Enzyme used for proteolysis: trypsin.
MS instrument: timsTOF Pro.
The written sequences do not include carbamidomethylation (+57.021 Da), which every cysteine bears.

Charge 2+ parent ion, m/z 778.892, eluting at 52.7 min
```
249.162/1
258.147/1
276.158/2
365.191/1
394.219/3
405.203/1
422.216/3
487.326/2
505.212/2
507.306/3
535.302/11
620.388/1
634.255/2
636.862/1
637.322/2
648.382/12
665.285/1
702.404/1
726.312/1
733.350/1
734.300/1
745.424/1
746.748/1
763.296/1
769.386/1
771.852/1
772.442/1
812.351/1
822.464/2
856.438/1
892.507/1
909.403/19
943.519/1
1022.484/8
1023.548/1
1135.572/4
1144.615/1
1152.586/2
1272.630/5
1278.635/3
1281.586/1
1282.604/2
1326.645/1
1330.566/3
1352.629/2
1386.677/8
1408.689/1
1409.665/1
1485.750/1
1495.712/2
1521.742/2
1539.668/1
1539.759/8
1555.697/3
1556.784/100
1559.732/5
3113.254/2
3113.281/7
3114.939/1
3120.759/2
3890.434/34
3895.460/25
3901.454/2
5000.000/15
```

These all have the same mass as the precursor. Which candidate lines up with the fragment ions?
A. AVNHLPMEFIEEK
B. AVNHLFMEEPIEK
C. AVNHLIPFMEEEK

Option C. Tally of matched b and y ions: 10 for A, 8 for B and 17 for C.

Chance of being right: 0.99
Annotated peaks: 1556.784 prec, 909.403 y(7), 648.382 b(6), 535.302 b(5), 1022.484 y(8), 1386.677 y(11), 1272.630 y(10), 1135.572 y(9), 422.216 b(4), 507.306 a(5), 394.219 a(4), 634.255 int PFMEE, 1152.586 b(10), 505.212 int PFME, 276.158 y(2), 812.351 y(6), 892.507 b(8), 665.285 y(5), 1485.750 y(12), 620.388 a(6), 365.191 int NHL, 763.296 int PFMEEE, 405.203 y(3), 1023.548 b(9), 745.424 b(7), 258.147 y(2)-H2O